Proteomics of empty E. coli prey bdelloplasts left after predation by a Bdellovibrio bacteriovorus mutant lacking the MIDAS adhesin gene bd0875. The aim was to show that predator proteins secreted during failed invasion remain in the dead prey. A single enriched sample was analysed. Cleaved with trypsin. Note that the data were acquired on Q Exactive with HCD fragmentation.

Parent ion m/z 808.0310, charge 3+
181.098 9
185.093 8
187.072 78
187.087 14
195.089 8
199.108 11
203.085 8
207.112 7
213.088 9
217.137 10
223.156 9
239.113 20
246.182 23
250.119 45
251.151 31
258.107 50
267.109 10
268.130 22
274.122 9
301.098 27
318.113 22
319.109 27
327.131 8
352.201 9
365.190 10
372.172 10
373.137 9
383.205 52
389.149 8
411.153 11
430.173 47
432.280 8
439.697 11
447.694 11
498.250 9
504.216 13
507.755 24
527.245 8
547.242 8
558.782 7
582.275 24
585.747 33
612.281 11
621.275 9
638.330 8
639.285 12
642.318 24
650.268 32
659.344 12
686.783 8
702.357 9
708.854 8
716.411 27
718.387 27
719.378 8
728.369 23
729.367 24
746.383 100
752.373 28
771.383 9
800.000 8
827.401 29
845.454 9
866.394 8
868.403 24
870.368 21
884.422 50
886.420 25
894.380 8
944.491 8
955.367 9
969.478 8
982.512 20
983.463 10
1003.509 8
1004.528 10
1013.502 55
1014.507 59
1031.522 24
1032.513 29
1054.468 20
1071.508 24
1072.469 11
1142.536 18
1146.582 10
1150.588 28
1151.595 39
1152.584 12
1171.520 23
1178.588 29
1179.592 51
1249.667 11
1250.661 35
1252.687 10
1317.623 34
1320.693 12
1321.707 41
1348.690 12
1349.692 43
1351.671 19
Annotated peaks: [(246.182, "y2 +VK"), (432.280, "y4 +SV"), (716.411, "y6 +HF"), (845.454, "y7 +E"), (982.512, "y8 +H"), (1317.623, "y11 +GDY"), (708.854, "y12^2+ +V"), (187.072, "b2 +GE"), (258.107, "b3 +A"), (373.137, "b4 +D")]
Match: GEADAMIC[Carbamidomethyl]GTVGDYHEHFSVVK
Match confidence: 0.90
PTMs: carbamidomethylation on C8
Elemental formula: C104H156N28O35S2
Calculated monoisotopic mass: 2421.0729 Da
Precursor mass error: -0.7 ppm
Share of listed intensity explained: 13%
Precursor neutral mass: 2421.071 Da